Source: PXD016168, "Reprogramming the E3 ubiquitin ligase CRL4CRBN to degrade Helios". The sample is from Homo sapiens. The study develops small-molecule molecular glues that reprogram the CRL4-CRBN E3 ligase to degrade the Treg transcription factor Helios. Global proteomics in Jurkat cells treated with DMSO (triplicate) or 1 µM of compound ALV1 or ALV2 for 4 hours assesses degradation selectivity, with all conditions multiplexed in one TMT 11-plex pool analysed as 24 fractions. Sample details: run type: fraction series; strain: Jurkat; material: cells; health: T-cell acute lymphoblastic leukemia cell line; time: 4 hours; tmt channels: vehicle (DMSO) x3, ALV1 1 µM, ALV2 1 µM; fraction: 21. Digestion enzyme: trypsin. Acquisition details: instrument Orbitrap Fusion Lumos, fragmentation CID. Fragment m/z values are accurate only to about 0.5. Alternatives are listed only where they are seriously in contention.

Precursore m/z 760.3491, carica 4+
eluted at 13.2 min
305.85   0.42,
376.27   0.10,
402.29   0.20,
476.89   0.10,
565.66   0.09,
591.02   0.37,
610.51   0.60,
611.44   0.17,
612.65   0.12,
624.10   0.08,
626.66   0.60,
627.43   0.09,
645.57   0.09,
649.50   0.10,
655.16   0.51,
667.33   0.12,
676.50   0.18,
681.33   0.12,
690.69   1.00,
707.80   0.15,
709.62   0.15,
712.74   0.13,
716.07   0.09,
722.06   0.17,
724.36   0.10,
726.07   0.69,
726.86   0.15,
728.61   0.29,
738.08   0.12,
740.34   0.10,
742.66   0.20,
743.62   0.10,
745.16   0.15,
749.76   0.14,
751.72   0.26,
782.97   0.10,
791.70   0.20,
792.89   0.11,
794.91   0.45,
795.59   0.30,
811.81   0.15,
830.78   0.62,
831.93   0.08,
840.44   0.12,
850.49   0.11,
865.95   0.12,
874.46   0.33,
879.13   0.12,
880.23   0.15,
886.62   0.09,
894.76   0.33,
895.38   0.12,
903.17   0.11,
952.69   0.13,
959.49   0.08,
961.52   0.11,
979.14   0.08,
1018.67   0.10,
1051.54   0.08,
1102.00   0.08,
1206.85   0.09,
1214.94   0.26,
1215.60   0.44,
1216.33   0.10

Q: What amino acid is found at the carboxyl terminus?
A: Residue: lysine (K).

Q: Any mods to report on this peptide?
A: Yes. Modification list: a TMT 6/10/11-plex tag on the N-terminus and a TMT 6/10/11-plex tag on K31.

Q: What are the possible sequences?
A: [TMT6plex]-GDQHGGGGGGGGGAGAAGGGGGGENYDDPHK[TMT6plex] - firm

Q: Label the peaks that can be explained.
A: {"y1+": 376.27, "y3+": 610.51, "y3++": 305.85, "y5+": 840.44, "y12++": 738.08, "y14++": 794.91, "y15++": 830.78, "y16++": 865.95, "y17++": 894.76, "y27+++": 791.70, "b2+": 402.29, "b4+": 667.33, "b5+": 724.36, "b8+": 895.38, "b9++": 476.89, "b13++": 591.02, "b14++": 626.66, "b15++": 655.16, "b16++": 690.69, "b17++": 726.07, "b19++": 782.97, "b24++": 961.52, "b25++": 1018.67, "b28++": 1214.94, "y3+ 13C": 611.44}

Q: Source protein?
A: Heterogeneous nuclear ribonucleoprotein L (HNRNPL, P14866), residues 67 to 97.

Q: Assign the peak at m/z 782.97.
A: m/z 782.97 is b19++: the first 19 residues (GDQHGGGGGGGGGAGAAGG), charge 2+.

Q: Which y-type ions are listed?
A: y1, y3, y5, y12, y14, y15, y16, y17 and y27.